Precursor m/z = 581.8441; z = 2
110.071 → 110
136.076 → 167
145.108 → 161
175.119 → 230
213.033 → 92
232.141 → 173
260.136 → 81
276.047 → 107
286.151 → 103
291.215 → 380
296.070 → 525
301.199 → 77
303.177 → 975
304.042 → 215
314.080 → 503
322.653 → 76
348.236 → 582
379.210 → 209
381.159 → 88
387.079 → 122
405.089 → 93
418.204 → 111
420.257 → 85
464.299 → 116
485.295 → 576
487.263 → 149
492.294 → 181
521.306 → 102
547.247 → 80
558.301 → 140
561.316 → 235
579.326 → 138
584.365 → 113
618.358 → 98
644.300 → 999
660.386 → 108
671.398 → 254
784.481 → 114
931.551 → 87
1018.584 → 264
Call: [+144.1021]-SFLSVHGK[+144.1021]
Certainty: firm
PTMs: an iTRAQ 4-plex tag on the N-terminus and an iTRAQ 4-plex tag on K8
Molecular formula: C48[13C]6H87N13[15N]2O13
Calculated mass: 1161.6750 Da
Explained intensity: 39%
Protein match: UDP-glucose:glycoprotein glucosyltransferase 1 (Uggt1, Q6P5E4)
Position in protein: 149-156
Precursor neutral mass: 1161.674 Da
Peaks accounted for: 110.07 Imm-H, 145.11 cleaved tag, 232.14 b1, 291.22 y1, 348.24 y2, 379.21 b2, 464.30 a3, 485.30 y3, 492.29 b3, 561.32 b4-H2O, 579.33 b4, 584.37 y4, 660.39 b5-H2O, 671.40 y5, 784.48 y6, 931.55 y7

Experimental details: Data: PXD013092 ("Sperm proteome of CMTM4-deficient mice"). The sample material stems from Mus musculus. Sample conditions: material: sperm; itraq mix: Cmtm4 knockout and wild type. Proteolytic enzyme: trypsin. Instrument for these spectra: Q Exactive.